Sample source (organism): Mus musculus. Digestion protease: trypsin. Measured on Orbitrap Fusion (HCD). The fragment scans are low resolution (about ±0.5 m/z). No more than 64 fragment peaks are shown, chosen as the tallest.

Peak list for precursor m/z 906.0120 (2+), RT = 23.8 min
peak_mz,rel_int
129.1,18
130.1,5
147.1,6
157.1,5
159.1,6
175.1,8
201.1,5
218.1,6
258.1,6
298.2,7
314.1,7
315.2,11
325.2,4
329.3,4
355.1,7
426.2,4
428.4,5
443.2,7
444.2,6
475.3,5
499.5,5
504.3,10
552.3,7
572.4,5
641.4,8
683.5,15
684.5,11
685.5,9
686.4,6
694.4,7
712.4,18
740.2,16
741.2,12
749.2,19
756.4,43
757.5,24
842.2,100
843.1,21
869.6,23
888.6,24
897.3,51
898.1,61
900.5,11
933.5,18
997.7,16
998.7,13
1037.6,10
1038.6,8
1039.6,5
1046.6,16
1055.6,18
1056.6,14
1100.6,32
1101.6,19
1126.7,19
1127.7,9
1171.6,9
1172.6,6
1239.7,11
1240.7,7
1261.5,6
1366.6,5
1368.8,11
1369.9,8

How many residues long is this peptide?
Number of residues: 14.

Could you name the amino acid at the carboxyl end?
K (lysine).

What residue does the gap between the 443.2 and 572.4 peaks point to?
The step is 129.2; glutamate (E) has residue mass 129.0 and matches it.

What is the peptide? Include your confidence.
1. KWQELEKLPLRENK (prob. 99%)

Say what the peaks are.
842.2 is y13^2, 897.3 is precursor-18^2, 756.4 is y6, 757.5 is y6 iso1, 869.6 is y7, 749.2 is y12^2, 1126.7 is y9, 1055.6 is b8, 129.1 is y1-18, 997.7 is y8, 1056.6 is b8 iso1, 1368.8 is y11, 1239.7 is y10, 315.2 is b2, 1037.6 is b8-18, 1127.7 is y9 iso1, 641.4 is y5-18, 1369.9 is y11 iso1, 443.2 is b3, 1240.7 is y10 iso1, 298.2 is b2-17, 159.1 is Imm-W, 147.1 is y1, 572.4 is b4, 499.5 is y8^2, 426.2 is b3-17

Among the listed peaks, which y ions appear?
y1, y6, y7, y8, y9, y10, y11, y12 and y13.

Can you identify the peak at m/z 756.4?
m/z 756.4 is identified as y6, representing the last 6 residues (PLRENK), charge 1+.

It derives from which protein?
TRIO and F-actin-binding protein (Triobp, Q99KW3), residues 1679 to 1692.